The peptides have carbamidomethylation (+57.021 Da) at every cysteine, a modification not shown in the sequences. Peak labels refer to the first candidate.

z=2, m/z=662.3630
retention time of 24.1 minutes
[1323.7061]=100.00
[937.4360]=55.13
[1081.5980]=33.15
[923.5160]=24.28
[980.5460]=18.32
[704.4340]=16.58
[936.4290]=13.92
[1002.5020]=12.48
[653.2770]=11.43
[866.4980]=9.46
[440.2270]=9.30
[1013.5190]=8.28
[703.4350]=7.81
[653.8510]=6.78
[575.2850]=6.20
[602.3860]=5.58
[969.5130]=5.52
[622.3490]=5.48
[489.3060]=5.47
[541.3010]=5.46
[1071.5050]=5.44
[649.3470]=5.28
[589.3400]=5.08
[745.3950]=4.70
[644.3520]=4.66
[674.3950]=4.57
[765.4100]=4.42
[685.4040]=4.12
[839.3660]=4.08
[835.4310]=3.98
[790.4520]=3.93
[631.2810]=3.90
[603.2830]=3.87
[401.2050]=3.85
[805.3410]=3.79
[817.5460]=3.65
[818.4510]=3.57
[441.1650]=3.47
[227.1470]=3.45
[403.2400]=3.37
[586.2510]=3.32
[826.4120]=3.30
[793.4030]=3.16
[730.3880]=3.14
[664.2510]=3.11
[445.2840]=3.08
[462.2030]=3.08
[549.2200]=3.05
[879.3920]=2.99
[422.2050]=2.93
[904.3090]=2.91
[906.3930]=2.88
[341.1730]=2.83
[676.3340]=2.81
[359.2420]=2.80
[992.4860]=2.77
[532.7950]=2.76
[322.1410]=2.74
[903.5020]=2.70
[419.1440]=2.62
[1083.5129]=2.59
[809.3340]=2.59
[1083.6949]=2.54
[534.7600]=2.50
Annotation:
y10+: 1081.5980
y8+: 923.5160
y9+: 980.5460
y7+: 866.4980
y6+: 703.4350
prec-NH3++: 653.8510
y5+: 602.3860
y4+: 489.3060
y10++: 541.3010
b8+: 835.4310
b6-H2O+: 603.2830
b4+: 401.2050
y10-NH3++: 532.7950
internal GYT: 322.1410
Sequence: EITGGYTITIQK (0.99)
Modified residues: none; Calculated monoisotopic mass: 1322.7082 Da; Share of listed intensity explained: 26%; Backbone bonds with an ion: 7 of 11; Measured neutral mass: 1322.711 Da; Stretches of unproven order: E1-I2, T9-K12

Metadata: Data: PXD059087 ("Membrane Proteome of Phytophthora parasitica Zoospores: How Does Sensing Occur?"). The material is from Phytophthora nicotianae. Sample conditions: material: zoospore flagella membrane fraction; time: zoospore stage; medium: V8 liquid medium, then 2% water agar for 7 days, zoospores released in water; extract: membrane-enriched (Mem-PER), SDS-PAGE gel band in-gel tryptic digest. enzyme=trypsin. Instrument | timsTOF Pro.